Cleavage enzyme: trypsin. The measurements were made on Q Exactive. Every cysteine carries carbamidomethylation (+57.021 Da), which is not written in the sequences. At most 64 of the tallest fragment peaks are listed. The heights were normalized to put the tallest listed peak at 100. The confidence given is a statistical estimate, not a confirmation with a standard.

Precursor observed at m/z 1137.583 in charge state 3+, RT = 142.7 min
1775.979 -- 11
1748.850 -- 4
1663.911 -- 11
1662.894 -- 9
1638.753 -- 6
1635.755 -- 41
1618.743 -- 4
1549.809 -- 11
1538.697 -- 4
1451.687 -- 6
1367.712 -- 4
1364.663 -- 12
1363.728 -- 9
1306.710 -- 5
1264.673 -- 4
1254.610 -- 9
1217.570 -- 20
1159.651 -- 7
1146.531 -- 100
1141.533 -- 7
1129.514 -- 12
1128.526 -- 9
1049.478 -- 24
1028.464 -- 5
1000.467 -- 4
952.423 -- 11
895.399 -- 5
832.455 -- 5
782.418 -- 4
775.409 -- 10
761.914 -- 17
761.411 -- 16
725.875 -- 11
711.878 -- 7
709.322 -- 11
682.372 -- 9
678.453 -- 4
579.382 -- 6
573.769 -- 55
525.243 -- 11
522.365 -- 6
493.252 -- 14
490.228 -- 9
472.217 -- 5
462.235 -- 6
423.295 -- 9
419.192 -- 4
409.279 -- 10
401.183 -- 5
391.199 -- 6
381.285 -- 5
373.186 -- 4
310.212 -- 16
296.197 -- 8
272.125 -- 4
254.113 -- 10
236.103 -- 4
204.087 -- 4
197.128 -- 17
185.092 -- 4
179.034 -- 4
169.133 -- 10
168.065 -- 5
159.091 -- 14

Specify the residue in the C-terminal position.
Residue: arginine (R).

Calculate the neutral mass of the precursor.
It comes to 3409.727 Da, via (m/z − 1.00728) × 3.

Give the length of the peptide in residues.
Number of residues: 31.

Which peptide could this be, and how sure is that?
1. VPVLLGVTNHEFGWILPSSFAPPGWSEGFNR (99%)

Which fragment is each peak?
immonium W = 159.091, a2 = 169.133, int(PS) = 185.092, b2 = 197.128, int(PSS-H2O) = 254.113, int(PSS) = 272.125, b3 = 296.197, int(PVL) = 310.212, a4 = 381.285, b4 = 409.279, int(PSSF) = 419.192, int(PVLL) = 423.295, int(PSSFA) = 490.228, y4 = 493.252, b5 = 522.365, y9^2 = 525.243, y10^2 = 573.769, b6 = 579.382, b7 = 678.453, b13^2 = 682.372, y6 = 709.322, b14^2 = 775.409, y7 = 895.399, y8 = 952.423, y9 = 1049.478, y10-H2O = 1128.526, y10-NH3 = 1129.514, y10 = 1146.531, b11 = 1159.651, y11 = 1217.570, b12 = 1306.710, b13 = 1363.728, y14 = 1538.697, b14 = 1549.809, y15-NH3 = 1618.743, y15 = 1635.755, b15 = 1662.894, b15 iso1 = 1663.911, y16 = 1748.850, b16 = 1775.979

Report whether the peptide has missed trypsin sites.
Count: 0.

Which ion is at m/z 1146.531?
m/z 1146.531 is identified as y10, representing the last 10 residues (PPGWSEGFNR), charge 1+.